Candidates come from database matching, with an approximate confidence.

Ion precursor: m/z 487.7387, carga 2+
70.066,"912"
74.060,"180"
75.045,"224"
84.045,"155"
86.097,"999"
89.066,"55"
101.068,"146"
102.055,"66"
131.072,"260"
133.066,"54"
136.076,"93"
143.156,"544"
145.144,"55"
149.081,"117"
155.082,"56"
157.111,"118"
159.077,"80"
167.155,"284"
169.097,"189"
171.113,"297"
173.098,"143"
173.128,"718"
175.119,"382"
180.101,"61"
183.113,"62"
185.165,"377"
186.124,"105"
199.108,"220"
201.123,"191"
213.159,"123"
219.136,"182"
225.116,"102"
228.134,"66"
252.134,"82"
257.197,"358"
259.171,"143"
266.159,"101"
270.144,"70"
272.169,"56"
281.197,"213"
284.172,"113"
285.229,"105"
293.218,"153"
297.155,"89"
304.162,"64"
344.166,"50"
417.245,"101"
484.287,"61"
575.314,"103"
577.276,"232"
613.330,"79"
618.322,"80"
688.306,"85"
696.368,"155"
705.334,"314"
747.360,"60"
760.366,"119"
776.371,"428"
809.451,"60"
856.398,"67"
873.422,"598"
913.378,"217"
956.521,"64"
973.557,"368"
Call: TPAQC[Carbamidomethyl]LER
Est. probability: 99%
Mods: carbamidomethylation on C5 | Elemental formula: C39H67N13O14S | Precursor error: -2.3 ppm | Share of listed intensity explained: 45% | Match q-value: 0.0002 | From protein: Predicted protein (LOC112280123, A9U5D1) | Precursor neutral mass: 973.463 Da
Fragment annotation: Imm-P (70.066), a1 (74.060), Imm-E-H2O (84.045), Imm-L/I (86.097), Imm-E (102.055), internal PA (169.097), a2 (171.113), y1 (175.119), b2 (199.108), b3-H2O (252.134), b3 (270.144), internal PAQ (297.155), y2 (304.162), y5-H2O^2+ (344.166), y3 (417.245), y4 (577.276), y5-NH3 (688.306), y5 (705.334), y6 (776.371), y7-NH3 (856.398), y7 (873.422)

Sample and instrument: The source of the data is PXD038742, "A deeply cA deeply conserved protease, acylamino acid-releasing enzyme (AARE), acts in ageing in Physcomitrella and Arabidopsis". The sample: organism: Physcomitrella patens. The proteins had been digested by trypsin. Instrument: Q Exactive.